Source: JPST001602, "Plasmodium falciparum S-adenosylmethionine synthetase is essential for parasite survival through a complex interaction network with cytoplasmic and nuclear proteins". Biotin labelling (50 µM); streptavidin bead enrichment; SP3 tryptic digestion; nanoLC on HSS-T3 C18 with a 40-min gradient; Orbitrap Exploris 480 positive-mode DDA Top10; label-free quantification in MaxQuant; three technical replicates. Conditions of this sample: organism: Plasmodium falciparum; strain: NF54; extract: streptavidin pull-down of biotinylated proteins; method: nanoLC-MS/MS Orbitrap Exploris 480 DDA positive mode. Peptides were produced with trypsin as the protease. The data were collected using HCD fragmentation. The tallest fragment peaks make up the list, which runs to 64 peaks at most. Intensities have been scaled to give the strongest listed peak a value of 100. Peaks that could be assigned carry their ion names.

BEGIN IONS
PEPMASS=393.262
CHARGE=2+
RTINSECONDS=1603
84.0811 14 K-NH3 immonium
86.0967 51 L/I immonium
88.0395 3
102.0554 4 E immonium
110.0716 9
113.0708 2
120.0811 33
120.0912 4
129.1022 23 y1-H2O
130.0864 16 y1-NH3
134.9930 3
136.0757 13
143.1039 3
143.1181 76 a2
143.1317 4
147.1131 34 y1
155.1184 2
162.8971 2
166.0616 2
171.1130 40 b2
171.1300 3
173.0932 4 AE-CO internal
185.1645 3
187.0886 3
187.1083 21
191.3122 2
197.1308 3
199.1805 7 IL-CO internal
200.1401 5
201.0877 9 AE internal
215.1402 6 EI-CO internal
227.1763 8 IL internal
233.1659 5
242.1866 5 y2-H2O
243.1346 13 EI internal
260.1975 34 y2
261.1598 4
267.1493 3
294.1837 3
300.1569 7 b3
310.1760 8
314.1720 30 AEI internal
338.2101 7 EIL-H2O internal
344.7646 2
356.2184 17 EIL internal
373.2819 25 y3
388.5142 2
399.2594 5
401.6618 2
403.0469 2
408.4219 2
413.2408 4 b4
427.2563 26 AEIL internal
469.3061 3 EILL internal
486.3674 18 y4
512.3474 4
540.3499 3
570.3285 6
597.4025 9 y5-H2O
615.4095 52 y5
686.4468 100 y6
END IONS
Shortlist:
1. VAEILLK (confidence 98%)
Modifications: none
Calculated mass: 784.5058 Da
Backbone bonds with an ion: 6 of 6
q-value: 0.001
Measured neutral mass: 784.509 Da
Order taken from the database: none